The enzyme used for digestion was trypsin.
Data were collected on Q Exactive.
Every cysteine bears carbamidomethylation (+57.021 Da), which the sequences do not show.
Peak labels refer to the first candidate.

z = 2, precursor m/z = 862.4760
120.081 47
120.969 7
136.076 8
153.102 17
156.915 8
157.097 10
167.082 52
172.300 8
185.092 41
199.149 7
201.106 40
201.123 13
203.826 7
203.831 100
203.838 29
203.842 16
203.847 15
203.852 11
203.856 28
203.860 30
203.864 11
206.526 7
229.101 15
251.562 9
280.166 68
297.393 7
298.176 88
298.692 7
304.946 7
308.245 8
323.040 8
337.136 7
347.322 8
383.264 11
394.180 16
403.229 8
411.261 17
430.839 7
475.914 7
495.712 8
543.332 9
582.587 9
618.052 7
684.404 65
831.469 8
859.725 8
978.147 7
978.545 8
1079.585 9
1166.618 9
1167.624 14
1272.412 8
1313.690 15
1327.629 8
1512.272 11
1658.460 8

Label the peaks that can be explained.
298.176 b_3 | 280.166 b_3-H2O | 684.404 y_7 | 167.082 b_2-H2O | 120.081 imm F | 185.092 b_2 | 411.261 b_4 | 1313.690 y_12 | 201.123 y_2-NH3 | 383.264 a_4 | 157.097 a_2 | 1079.585 y_10 | 1166.618 y_11 | 978.545 y_9 | 831.469 y_8 | 403.229 y_4

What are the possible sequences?
PSLIFSTFFPALQGAK
How sure: firm, 99%
Alternative assignments: nothing close

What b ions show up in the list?
b2, b3 and b4.

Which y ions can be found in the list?
y4, y7, y8, y9, y10, y11 and y12.

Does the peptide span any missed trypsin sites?
Count: 0.

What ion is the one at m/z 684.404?
The ion observed at m/z 684.404 is y_7. It represents the last 7 residues (PALQGAK), charge 1+.